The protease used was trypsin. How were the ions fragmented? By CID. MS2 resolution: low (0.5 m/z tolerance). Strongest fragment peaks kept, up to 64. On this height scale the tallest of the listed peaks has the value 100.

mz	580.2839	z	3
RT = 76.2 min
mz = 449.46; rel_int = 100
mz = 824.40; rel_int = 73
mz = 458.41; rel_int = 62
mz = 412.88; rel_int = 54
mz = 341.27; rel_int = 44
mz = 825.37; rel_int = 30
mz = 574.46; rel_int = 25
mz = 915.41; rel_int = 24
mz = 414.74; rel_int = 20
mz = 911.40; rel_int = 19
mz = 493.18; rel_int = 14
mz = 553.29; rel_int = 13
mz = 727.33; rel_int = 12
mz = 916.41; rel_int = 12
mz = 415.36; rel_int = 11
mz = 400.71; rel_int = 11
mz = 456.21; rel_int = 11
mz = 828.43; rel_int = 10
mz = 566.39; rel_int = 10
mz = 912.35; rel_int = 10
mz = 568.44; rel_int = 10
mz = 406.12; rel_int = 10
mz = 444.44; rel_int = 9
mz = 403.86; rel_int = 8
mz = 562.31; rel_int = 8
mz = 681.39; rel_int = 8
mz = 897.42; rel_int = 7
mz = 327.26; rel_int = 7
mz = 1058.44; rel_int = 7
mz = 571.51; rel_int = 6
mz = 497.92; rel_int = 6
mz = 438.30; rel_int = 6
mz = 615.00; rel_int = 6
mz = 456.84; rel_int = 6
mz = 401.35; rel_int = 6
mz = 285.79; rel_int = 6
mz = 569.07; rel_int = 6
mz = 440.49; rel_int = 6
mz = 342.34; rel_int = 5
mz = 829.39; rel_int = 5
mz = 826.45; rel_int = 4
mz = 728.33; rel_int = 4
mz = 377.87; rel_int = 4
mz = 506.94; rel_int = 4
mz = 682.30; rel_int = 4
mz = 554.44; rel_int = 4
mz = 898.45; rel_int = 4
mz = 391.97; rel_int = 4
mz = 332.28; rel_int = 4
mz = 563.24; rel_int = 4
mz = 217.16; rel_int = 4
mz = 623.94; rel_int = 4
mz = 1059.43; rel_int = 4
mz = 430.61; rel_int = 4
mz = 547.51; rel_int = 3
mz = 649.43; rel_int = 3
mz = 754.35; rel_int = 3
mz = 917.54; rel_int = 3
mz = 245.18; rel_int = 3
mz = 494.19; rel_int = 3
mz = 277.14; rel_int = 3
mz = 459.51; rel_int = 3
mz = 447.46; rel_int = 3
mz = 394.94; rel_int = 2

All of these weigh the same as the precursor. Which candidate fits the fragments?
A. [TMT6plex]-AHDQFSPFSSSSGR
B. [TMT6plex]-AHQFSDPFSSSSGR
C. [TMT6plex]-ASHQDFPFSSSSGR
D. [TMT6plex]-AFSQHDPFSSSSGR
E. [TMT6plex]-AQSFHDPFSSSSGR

A: [TMT6plex]-AHDQFSPFSSSSGR. Matched b and y ion counts: 20 for A, 13 for B, 11 for C, 11 for D and 11 for E.

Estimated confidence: 99%
Labelled peaks:
  277.14 b3^2+
  341.27 b4^2+
  403.86 y8-H2O^2+
  406.12 y4
  412.88 y8^2+
  414.74 b5^2+
  438.30 b2
  456.21 y9^2+
  458.41 b6^2+
  493.18 y5
  494.19 y5 iso1
  506.94 b7^2+
  553.29 b3
  554.44 b3 iso1
  562.31 y6-H2O
  574.46 precursor-H2O^3+
  623.94 b9^2+
  681.39 b4
  682.30 b4 iso1
  727.33 y7
  728.33 y7 iso1
  754.35 b12^2+
  824.40 y8
  825.37 y8 iso1
  828.43 b5
  829.39 b5 iso1
  897.42 b6-H2O
  911.40 y9
  912.35 y9 iso1
  915.41 b6
  916.41 b6 iso1
  1058.44 y10
  1059.43 y10 iso1